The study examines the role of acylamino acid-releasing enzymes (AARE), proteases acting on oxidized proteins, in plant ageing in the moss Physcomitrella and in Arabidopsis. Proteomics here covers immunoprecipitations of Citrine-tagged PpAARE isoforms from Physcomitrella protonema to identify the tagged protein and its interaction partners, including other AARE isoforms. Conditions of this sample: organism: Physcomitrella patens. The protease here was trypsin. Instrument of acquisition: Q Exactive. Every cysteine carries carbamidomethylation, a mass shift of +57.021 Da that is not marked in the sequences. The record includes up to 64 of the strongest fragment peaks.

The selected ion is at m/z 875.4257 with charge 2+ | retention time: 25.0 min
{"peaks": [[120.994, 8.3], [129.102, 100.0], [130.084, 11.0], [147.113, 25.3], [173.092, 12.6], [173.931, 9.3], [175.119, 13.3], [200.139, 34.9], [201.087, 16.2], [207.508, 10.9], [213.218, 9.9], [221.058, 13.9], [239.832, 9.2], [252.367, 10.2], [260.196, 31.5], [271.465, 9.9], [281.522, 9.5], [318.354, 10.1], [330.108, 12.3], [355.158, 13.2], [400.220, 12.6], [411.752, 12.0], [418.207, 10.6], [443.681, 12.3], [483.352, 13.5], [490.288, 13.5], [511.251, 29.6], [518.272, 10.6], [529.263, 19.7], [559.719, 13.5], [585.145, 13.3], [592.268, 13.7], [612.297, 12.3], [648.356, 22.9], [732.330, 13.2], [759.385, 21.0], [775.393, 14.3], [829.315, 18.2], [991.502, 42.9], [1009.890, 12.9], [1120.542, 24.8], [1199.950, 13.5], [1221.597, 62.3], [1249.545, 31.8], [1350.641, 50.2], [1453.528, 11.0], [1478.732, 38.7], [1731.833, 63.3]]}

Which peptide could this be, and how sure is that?
  EAAKETESQQGTTELK, confident, 99%

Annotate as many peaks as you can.
ion	m/z
y1	147.113
y2	260.196
y4	490.288
y6	648.356
y9	991.502
y10	1120.542
y11	1221.597
y12	1350.641
y13	1478.732
y14++	775.393
b2	201.087
b4	400.220
b5	529.263
y1-H2O	129.102
y1-NH3	130.084
y7-NH3	759.385
b5-H2O	511.251
b6-H2O	612.297
a2	173.092
int(AK)	200.139

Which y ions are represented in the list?
y1, y2, y4, y6, y9, y10, y11, y12, y13 and y14.

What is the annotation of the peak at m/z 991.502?
m/z 991.502, ion y9, the last 9 residues (SQQGTTELK), charge 1+.

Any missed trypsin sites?
1, C-terminal to K4.